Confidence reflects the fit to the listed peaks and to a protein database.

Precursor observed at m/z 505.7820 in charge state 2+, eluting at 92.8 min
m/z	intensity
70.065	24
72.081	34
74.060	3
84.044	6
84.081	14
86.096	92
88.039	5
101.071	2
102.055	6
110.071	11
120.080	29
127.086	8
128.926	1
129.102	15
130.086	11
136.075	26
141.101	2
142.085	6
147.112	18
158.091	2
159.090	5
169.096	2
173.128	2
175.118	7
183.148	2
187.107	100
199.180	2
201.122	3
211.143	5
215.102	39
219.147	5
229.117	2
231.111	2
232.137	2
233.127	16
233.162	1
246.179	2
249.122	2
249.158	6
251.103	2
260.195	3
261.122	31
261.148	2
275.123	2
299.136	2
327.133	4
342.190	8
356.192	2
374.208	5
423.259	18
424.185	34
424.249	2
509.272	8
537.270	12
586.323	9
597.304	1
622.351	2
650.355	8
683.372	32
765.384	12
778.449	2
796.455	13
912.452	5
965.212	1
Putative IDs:
* DVLPYYLK	0.99
PTMs: none | Chemical formula: C50H75N9O13 | Calculated mass: 1009.5484 Da | Error: +1.0 ppm | Explained intensity: 77% | Backbone bonds with an ion: 6 of 7 | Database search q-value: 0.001 | Precursor neutral mass: 1009.549 Da
Assignments: 70.065 is imm(P), 72.081 is imm(V), 84.081 is imm(K-NH3), 86.096 is imm(L/I), 88.039 is a1, 129.102 is y1-H2O, 130.086 is y1-NH3, 136.075 is imm(Y), 147.112 is y1, 183.148 is int. LP-CO, 187.107 is a2, 211.143 is int. LP, 215.102 is b2, 233.127 is int. PY-CO, 260.195 is y2, 261.122 is int. PY, 299.136 is int. YY-CO, 327.133 is int. YY, 342.190 is y5^2+, 374.208 is int. LPY, 423.259 is y3, 424.185 is int. PYY, 537.270 is int. LPYY, 586.323 is y4, 683.372 is y5, 796.455 is y6

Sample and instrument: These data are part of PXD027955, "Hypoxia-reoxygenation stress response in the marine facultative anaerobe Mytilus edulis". Taxon: Mytilus edulis. Experimental condition: material: digestive gland mitochondria; extract: phosphoprotein enrichment; treatment: hypoxia-reoxygenation (10 min anoxia, 15 min reoxygenation). Digestion was done with trypsin. Mass spectrometer used: Q Exactive.